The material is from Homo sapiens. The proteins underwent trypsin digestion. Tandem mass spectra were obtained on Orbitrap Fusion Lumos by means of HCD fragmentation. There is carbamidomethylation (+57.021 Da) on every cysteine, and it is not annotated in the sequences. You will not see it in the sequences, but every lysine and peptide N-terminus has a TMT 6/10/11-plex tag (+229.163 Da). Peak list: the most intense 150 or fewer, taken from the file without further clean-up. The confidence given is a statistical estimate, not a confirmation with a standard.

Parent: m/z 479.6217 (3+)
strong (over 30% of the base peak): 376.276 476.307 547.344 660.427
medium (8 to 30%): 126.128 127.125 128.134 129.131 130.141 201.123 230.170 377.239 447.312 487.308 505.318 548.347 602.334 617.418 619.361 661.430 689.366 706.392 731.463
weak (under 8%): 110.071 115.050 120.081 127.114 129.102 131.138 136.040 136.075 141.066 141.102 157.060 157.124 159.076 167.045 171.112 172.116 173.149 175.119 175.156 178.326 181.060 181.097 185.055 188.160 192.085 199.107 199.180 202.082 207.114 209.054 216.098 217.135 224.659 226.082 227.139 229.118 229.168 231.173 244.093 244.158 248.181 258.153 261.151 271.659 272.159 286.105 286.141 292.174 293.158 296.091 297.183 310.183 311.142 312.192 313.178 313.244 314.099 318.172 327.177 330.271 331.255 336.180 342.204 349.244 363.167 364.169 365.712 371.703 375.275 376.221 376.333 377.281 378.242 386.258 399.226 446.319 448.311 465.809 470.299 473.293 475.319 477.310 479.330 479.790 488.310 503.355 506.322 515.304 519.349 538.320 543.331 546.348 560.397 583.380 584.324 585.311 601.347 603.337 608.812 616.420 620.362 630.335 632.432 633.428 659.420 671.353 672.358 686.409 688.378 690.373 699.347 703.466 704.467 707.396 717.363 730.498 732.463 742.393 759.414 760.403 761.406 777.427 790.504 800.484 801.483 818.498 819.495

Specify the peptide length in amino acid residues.
Residues: 9.

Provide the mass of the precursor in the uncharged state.
The expression (m/z − 1.00728) × 3 evaluates to 1435.843 Da.

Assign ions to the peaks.
* 376.276 = y1
* 505.318 = y2
* 619.361 = y3
* 310.183 = y3^2+
* 706.392 = y4
* 777.427 = y5
* 377.239 = b1
* 476.307 = b2
* 547.344 = b3
* 660.427 = b4
* 731.463 = b5
* 818.498 = b6
* 487.308 = y2-H2O
* 244.158 = y2-H2O^2+
* 601.347 = y3-H2O
* 602.334 = y3-NH3
* 688.378 = y4-H2O
* 689.366 = y4-NH3
* 759.414 = y5-H2O
* 760.403 = y5-NH3
* 800.484 = b6-H2O
* 349.244 = a1
* 519.349 = a3
* 632.432 = a4
* 703.466 = a5
* 790.504 = a6
* 141.066 = internal AS-H2O
* 159.076 = internal AS
* 171.112 = internal VA
* 202.082 = internal SN
* 216.098 = internal NE-CO
* 226.082 = internal NE-H2O
* 244.093 = internal NE
* 272.159 = internal LAS
* 120.081 = imm. F
* 230.170 = intact tag
* 126.128 = tag reporter
* 127.125 = tag reporter
* 128.134 = tag reporter
* 129.131 = tag reporter
* 130.141 = tag reporter
* 131.138 = tag reporter
* 231.173 = intact tag 13C
* 377.281 = y1 13C
* 378.242 = b1 13C
* 477.310 = b2 13C
* 488.310 = y2-H2O 13C
* 506.322 = y2 13C
* 548.347 = b3 13C
* 603.337 = y3-NH3 13C
* 620.362 = y3 13C
* 661.430 = b4 13C
* 690.373 = y4-NH3 13C
* 704.467 = a5 13C
* 707.396 = y4 13C
* 732.463 = b5 13C
* 761.406 = y5-NH3 13C
* 801.483 = b6-H2O 13C
* 819.495 = b6 13C

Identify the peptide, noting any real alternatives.
  FVALASNEK, 99%

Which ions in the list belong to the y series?
y1, y2, y3, y4 and y5.

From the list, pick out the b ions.
b1, b2, b3, b4, b5 and b6.

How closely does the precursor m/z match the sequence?
m/z calculated: 479.6220. Resulting error: -0.5 ppm.